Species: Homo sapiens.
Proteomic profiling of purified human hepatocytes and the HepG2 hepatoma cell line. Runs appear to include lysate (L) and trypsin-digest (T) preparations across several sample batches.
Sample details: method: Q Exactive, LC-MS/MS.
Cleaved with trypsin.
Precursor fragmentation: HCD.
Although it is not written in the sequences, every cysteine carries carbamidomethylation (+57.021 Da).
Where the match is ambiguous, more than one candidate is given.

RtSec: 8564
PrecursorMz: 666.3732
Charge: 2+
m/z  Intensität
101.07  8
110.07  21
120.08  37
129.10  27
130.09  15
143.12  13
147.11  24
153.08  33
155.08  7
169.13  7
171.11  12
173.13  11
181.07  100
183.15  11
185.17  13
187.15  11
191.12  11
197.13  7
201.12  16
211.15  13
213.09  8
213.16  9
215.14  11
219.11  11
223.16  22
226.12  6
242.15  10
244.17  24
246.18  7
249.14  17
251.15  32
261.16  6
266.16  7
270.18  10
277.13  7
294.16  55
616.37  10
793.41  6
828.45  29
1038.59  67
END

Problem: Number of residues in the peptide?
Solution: Length: 11 residues.

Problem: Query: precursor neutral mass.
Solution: Multiplying (m/z − 1.00728) by 2 gives a neutral mass of 1330.732 Da.

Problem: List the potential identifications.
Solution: (+43.01)-HLPLPDLQEVK
Match confidence: 99%

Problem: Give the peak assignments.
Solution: 181.07 [b1] | 1038.59 [y9] | 294.16 [b2] | 153.08 [a1] | 828.45 [y7] | 129.10 [y1-H2O] | 147.11 [y1] | 110.07 [H immonium] | 130.09 [y1-NH3] | 211.15 [int. LP] | 183.15 [int. LP-CO] | 616.37 [y5] | 242.15 [int. LQ] | 213.09 [int. PD] | 101.07 [Q immonium] | 266.16 [a2] | 246.18 [y2]

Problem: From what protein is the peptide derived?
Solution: Beta-ureidopropionase (UPB1, Q9UBR1), residues 16 to 26.